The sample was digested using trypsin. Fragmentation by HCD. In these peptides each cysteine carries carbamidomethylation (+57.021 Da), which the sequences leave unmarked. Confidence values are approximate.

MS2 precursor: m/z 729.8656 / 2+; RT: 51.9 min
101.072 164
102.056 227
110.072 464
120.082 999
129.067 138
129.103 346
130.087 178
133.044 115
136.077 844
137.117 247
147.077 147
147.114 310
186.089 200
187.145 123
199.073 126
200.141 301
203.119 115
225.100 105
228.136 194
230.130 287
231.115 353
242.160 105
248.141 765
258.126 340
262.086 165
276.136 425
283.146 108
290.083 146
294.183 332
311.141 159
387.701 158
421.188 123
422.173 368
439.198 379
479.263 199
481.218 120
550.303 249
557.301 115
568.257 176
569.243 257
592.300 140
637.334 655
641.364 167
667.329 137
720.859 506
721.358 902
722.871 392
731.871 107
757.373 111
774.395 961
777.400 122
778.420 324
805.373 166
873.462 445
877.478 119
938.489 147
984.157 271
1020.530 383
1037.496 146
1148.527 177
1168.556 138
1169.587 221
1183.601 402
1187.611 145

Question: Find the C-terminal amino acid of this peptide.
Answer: Lysine [K].

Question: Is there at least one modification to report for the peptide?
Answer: No, none.

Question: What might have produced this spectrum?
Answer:
* QFYFVHSAGQFK 99%

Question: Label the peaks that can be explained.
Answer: 101.072 is a1, 110.072 is immonium H, 120.082 is immonium F, 129.067 is int AG, 129.103 is y1-H2O, 130.087 is y1-NH3, 136.077 is immonium Y, 147.114 is y1, 186.089 is int GQ, 225.100 is int HS, 248.141 is a2, 258.126 is b2-H2O, 276.136 is b2, 283.146 is int FY-CO, 294.183 is y2, 311.141 is int FY, 387.701 is y7²⁺, 421.188 is b3-H2O, 422.173 is b3-NH3, 439.198 is b3, 479.263 is y4, 550.303 is y5, 568.257 is b4-H2O, 569.243 is b4-NH3, 592.300 is y10²⁺, 637.334 is y6, 667.329 is b5-H2O, 720.859 is precursor-H2O²⁺, 721.358 is precursor-NH3²⁺, 757.373 is y7-NH3, 774.395 is y7, 805.373 is b6-NH3, 873.462 is y8, 1020.530 is y9, 1037.496 is b9, 1148.527 is b10-NH3, 1183.601 is y10

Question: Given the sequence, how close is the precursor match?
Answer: The theoretical m/z is 729.8619, which gives an error of +5.1 ppm.

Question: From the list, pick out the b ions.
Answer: b2, b3 and b9.